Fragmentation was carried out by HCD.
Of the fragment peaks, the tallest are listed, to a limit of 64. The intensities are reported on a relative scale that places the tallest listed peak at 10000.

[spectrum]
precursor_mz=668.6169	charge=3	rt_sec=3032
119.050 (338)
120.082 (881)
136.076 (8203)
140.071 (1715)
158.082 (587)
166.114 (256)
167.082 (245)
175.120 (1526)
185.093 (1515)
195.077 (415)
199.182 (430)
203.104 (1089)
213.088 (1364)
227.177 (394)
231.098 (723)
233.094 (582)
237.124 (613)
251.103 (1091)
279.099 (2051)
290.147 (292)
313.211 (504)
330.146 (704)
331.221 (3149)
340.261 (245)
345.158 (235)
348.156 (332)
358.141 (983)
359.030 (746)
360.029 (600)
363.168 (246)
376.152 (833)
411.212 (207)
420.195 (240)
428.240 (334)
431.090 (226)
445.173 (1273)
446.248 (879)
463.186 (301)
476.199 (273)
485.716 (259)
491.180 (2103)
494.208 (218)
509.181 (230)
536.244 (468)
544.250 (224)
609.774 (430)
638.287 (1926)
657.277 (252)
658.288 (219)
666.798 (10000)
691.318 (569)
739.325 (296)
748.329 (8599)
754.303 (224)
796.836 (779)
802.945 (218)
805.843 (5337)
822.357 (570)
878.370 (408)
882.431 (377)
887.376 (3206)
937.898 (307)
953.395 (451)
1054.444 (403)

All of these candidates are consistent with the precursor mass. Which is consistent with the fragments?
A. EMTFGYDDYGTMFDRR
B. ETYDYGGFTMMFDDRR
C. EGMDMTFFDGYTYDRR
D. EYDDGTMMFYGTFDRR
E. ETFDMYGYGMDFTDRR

Answer: B
Matched b and y ions by option: 8 for A, 15 for B, 5 for C, 5 for D and 7 for E.

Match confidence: confident
Peaks accounted for:
* 120.082 = F immonium
* 136.076 = Y immonium
* 166.114 = y2++
* 175.120 = y1+
* 203.104 = a2+
* 213.088 = b2-H2O+
* 231.098 = b2+
* 233.094 = internal TM
* 251.103 = internal YD-CO
* 279.099 = internal YD
* 313.211 = y2-H2O+
* 331.221 = y2+
* 363.168 = internal GGFT
* 376.152 = b3-H2O+
* 420.195 = y6++
* 428.240 = y3-H2O+
* 446.248 = y3+
* 485.716 = y7++
* 491.180 = b4-H2O+
* 536.244 = y8++
* 544.250 = y4-NH3+
* 609.774 = y9++
* 638.287 = y10++
* 658.288 = y11-NH3++
* 666.798 = y11++
* 691.318 = y5-NH3+
* 739.325 = y12-H2O++
* 748.329 = y12++
* 796.836 = y13-H2O++
* 805.843 = y13++
* 822.357 = y6-NH3+
* 878.370 = y14-H2O++
* 887.376 = y14++
* 937.898 = y15++
* 953.395 = y7-NH3+
* 1054.444 = y8-NH3+